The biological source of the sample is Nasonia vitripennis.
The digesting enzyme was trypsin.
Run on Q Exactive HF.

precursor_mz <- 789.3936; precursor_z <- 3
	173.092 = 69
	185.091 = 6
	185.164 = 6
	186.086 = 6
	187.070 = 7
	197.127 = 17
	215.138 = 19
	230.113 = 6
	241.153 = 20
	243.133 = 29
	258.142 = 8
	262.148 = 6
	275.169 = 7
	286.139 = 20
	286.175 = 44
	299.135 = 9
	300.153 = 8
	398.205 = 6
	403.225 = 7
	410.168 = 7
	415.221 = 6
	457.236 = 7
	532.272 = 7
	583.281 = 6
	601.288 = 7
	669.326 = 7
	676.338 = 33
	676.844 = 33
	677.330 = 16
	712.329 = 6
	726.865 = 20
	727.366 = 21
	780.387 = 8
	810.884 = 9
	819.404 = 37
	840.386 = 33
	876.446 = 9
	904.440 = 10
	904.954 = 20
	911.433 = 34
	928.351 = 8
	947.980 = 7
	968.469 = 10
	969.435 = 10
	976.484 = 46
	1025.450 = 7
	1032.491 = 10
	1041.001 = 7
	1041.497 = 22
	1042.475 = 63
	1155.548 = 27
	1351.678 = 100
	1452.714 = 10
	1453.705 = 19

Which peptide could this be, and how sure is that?
TALEGSGLGQTPVIMAGNHEQQK
Certainty: secure, 99%
Alternative assignments: n/a

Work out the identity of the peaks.
275.169 (y2) | 403.225 (y3) | 532.272 (y4) | 669.326 (y5) | 840.386 (y7) | 911.433 (y8) | 1042.475 (y9) | 1155.548 (y10) | 1351.678 (y12) | 676.338 (y12^2) | 1452.714 (y13) | 726.865 (y13^2) | 819.404 (y15^2) | 947.980 (y18^2) | 976.484 (y19^2) | 1041.001 (y20^2) | 173.092 (b2) | 286.175 (b3) | 415.221 (b4) | 258.142 (y2-17) | 1025.450 (y9-17) | 810.884 (y15-17^2) | 1032.491 (y20-17^2) | 186.086 (internal GQ) | 187.070 (internal EG) | 197.127 (internal PV) | 215.138 (internal LE-28) | 230.113 (internal QT) | 243.133 (internal LE) | 300.153 (internal LEG) | 676.844 (y12^2 iso1) | 727.366 (y13^2 iso1)

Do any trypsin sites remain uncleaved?
Count: 0.